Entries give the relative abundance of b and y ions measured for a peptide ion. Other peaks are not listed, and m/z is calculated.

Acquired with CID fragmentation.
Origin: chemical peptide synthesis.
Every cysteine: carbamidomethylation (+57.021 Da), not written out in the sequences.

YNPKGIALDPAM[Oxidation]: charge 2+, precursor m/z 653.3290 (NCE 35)
(237.09,7) [y2]
(278.11,13) [b2]
(334.14,59) [y3]
(449.17,92) [y4]
(503.26,2) [b4]
(514.78,100) [y10++]
(535.29,5) [b10++]
(560.28,3) [b5]
(562.25,14) [y5]
(570.81,6) [b11++]
(571.80,2) [y11++]
(633.29,43) [y6]
(673.37,37) [b6]
(744.40,14) [b7]
(746.38,2) [y7]
(803.40,8) [y8]
(857.49,98) [b8]
(972.51,96) [b9]
(1028.54,58) [y10]
(1140.60,22) [b11]

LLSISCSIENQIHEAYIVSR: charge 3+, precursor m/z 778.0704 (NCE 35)
(314.21,2) [b3]
(474.30,2) [y4]
(487.76,3) [y8++]
(544.30,3) [y9++]
(608.33,1) [y10++]
(637.37,3) [y5]
(665.35,6) [y11++]
(674.35,1) [b6]
(708.40,1) [y6]
(729.87,10) [y12++]
(761.39,2) [b7]
(786.41,2) [y13++]
(829.93,10) [y14++]
(837.45,2) [y7]
(909.94,16) [y15++]
(953.46,71) [y16++]
(974.51,2) [y8]
(1010.00,17) [y17++]
(1036.03,1) [b18++]
(1053.52,100) [y18++]
(1110.06,2) [y19++]

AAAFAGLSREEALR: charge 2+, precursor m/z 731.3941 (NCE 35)
(214.12,5) [b3]
(288.20,4) [y2]
(359.24,62) [y3]
(361.19,14) [b4]
(430.73,3) [y7++]
(432.22,7) [b5]
(487.76,7) [b10++]
(488.28,56) [y4]
(489.25,15) [b6]
(515.79,10) [y9++]
(551.30,8) [y10++]
(552.28,6) [b11++]
(587.80,2) [b12++]
(602.33,5) [b7]
(617.33,32) [y5]
(624.84,16) [y11++]
(644.34,2) [b13++]
(660.36,20) [y12++]
(689.36,3) [b8]
(695.88,7) [y13++]
(773.43,4) [y6]
(845.46,21) [b9]
(860.46,6) [y7]
(973.54,2) [y8]
(974.51,62) [b10]
(1030.56,8) [y9]
(1101.60,8) [y10]
(1103.55,100) [b11]
(1174.59,31) [b12]
(1248.67,1) [y11]
(1287.67,88) [b13]

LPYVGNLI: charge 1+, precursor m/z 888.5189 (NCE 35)
(359.23,3) [y3]
(374.21,13) [b3]
(416.25,2) [y4]
(473.28,38) [b4]
(515.32,40) [y5]
(530.30,27) [b5]
(644.34,66) [b6]
(678.38,20) [y6]
(757.42,100) [b7]
(775.43,44) [y7]